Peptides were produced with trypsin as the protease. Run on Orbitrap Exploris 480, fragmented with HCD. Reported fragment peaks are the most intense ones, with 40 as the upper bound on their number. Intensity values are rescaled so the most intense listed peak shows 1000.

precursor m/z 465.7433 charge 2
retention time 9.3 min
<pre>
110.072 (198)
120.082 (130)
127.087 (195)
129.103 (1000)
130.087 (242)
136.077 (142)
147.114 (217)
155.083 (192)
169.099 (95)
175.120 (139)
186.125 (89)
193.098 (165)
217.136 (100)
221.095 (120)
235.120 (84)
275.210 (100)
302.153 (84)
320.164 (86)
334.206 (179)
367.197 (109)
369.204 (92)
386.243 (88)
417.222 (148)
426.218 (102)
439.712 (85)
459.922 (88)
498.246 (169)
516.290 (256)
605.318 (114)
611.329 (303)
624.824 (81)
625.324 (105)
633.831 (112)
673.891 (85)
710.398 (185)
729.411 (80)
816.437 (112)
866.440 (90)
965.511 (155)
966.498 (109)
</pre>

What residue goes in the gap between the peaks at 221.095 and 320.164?
The step is 99.069; valine (V) has residue mass 99.068 and matches it.

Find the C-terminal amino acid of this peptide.
The residue is arginine (R).

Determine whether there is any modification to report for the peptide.
Nope.

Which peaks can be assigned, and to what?
Imm-H 110.072
Imm-Y 136.077
y1 175.120
a2 193.098
b2 221.095
b3-H2O 302.153
b3 320.164
y3 369.204
y4 498.246
y5 611.329
y6 710.398

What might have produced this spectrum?
GYVLEHGR
Est. probability: 0.90
Other contenders: none